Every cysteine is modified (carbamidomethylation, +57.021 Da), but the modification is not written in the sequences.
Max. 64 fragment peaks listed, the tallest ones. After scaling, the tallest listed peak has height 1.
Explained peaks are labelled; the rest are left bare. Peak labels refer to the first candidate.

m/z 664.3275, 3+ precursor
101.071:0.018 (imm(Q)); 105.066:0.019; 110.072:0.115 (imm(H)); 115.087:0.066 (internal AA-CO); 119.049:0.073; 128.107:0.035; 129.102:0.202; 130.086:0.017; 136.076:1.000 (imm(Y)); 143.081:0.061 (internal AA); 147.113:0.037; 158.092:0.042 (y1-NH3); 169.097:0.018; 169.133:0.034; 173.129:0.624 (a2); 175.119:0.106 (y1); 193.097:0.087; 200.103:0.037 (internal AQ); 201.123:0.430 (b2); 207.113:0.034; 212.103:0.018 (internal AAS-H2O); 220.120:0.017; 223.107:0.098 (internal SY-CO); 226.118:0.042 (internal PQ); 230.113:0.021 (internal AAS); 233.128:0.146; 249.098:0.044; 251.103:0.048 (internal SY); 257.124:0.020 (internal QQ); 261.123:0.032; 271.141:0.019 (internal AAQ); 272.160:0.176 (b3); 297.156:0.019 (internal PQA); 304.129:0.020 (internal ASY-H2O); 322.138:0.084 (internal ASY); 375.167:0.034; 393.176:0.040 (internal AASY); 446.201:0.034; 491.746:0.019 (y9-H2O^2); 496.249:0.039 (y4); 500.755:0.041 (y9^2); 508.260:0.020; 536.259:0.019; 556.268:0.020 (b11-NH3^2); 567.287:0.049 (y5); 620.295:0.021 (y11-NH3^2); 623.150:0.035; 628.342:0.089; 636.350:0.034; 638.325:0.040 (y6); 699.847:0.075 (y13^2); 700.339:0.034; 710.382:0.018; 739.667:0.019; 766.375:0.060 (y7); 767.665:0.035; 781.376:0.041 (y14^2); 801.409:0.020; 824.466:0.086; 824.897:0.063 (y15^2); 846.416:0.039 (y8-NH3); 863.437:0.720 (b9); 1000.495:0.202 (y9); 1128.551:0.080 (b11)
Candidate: SLAASYAAQQHPQAAASYR (0.99)
Theoretical neutral mass: 1989.9657 Da | Backbone bonds with an ion: 13 of 18 | Organism: Homo sapiens | Observed mass: 1989.961 Da

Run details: Source organism: Homo sapiens. Fragment ions were generated by HCD.